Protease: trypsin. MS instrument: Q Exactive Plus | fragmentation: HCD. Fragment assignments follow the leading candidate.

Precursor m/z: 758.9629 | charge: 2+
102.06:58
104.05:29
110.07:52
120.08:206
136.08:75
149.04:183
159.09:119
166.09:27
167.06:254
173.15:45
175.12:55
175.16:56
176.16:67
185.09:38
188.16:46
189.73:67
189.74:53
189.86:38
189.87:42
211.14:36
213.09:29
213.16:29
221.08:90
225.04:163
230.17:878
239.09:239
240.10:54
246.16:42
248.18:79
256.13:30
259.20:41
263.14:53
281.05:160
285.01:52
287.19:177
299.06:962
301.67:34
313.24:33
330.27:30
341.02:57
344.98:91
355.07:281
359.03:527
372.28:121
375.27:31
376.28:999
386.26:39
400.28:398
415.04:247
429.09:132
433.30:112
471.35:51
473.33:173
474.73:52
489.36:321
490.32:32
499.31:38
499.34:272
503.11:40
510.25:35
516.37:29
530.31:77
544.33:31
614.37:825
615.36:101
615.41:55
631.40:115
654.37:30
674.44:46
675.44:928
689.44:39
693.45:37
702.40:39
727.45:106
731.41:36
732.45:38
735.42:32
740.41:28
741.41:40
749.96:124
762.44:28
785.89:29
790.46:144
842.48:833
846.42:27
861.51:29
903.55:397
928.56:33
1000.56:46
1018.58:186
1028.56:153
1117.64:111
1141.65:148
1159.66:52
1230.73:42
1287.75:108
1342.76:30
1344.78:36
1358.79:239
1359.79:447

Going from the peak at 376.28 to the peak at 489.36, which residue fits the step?
Observed 113.08, residue mass 113.08, matched to leucine or isoleucine (L/I).

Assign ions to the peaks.
159.09 = imm W, 213.16 = internal LV, 230.17 = whole tag, 259.20 = a1, 287.19 = b1, 372.28 = a2, 376.28 = y1, 400.28 = b2, 471.35 = a3, 489.36 = y2, 499.34 = b3, 614.37 = b4, 675.44 = y3, 727.45 = b5, 749.96 = precursor-H2O(2+), 790.46 = y4, 842.48 = b6, 903.55 = y5, 1000.56 = y6-H2O, 1018.58 = y6, 1028.56 = b7, 1117.64 = y7, 1141.65 = b8, 1230.73 = y8

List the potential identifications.
(+229.16)-GLVDLDWLK(+229.16) (secure)

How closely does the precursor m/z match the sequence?
Expected m/z 758.9606; deviation +3.0 ppm.

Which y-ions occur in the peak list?
y1, y2, y3, y4, y5, y6, y7 and y8.